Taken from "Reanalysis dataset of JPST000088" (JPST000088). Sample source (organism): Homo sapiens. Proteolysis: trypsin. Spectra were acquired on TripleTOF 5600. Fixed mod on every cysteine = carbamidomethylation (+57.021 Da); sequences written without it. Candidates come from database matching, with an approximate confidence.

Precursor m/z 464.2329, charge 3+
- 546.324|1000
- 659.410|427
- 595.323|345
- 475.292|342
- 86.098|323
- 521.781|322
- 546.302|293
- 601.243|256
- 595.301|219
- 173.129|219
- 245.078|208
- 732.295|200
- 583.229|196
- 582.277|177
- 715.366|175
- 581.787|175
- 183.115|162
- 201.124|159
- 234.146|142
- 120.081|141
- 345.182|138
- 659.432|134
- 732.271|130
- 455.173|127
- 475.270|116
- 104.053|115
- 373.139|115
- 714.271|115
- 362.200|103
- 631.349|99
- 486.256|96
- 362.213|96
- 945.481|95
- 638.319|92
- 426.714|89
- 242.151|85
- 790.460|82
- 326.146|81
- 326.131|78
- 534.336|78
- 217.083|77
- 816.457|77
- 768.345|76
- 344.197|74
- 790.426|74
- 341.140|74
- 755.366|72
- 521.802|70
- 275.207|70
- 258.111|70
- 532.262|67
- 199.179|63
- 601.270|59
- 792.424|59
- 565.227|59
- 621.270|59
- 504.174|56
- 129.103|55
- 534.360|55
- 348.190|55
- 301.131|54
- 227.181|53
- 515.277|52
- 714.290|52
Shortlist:
- EVDEQMLAIQSK | secure, 99%
Mods: none
Elemental formula: C58H99N15O22S
Calculated monoisotopic mass: 1389.6810 Da
Precursor mass error: -3.0 ppm
Bond coverage: 7 of 11
Observed mass: 1389.677 Da
Order not fixed by the main ion series: E1-V2, D3-Q5, S11-K12
Labelled peaks: 86.10 = Imm-L/I; 104.05 = Imm-M; 129.10 = y1-H2O; 201.12 = a2; 217.08 = int(DE-CO); 234.15 = y2; 242.15 = int(IQ); 245.08 = int(DE); 258.11 = int(EQ); 326.13 = b3-H2O; 344.20 = y3-H2O; 345.18 = y3-NH3; 362.20 = y3; 455.17 = b4-H2O; 475.29 = y4; 504.17 = int(DEQM); 515.28 = y9-H2O++; 546.32 = y5; 581.79 = y10++; 583.23 = b5-H2O; 601.24 = b5; 659.41 = y6; 714.27 = b6-H2O; 732.30 = b6; 790.46 = y7